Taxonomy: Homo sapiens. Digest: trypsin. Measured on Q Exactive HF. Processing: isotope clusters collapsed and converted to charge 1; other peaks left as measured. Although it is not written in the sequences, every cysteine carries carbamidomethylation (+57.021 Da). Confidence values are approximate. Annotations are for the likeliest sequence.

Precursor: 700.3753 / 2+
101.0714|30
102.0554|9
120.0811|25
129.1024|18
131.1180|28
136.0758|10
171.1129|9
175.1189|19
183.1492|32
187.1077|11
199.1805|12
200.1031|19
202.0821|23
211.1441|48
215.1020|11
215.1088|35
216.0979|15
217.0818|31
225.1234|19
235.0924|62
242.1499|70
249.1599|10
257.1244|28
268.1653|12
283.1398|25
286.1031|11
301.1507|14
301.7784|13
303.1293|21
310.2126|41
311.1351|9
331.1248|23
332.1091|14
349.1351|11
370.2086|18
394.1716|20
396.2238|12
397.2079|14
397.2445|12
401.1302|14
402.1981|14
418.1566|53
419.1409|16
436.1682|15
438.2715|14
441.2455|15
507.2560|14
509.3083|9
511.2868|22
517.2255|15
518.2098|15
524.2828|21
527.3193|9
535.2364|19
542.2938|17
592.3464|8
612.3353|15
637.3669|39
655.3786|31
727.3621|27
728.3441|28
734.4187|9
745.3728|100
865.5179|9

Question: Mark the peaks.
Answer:
235.09: y2
349.14: y3
436.17: y4
535.24: y5
745.37: y7
242.15: b2
370.21: b3
441.25: b4
542.29: b5
655.38: b6
865.52: b8
217.08: y2-H2O
331.12: y3-H2O
332.11: y3-NH3
418.16: y4-H2O
419.14: y4-NH3
517.23: y5-H2O
518.21: y5-NH3
727.36: y7-H2O
728.34: y7-NH3
225.12: b2-NH3
524.28: b5-H2O
637.37: b6-H2O
734.42: b7-H2O
183.15: int. LP-CO
187.11: int. VS
200.10: int. QA
202.08: int. SN
211.14: int. LP
216.10: int. NT
257.12: int. QQ
283.14: int. QAT-H2O
301.15: int. QAT
303.13: int. SNT
310.21: int. PIV
397.24: int. PIVS
402.20: int. VSNT
511.29: int. PIVSN
612.34: int. PIVSNT
101.07: imm Q

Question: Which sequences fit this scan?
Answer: LQQATLPIVSNTD, 99%

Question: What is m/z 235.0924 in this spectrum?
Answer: Ion: y2. m/z: 235.0924. Corresponds to the last 2 residues (TD), charge 1+.

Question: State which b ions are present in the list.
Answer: b2, b3, b4, b5, b6 and b8.

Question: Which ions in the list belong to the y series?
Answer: y2, y3, y4, y5 and y7.

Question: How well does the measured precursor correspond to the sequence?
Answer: Compared with the calculated m/z (700.3750), the error amounts to +0.4 ppm.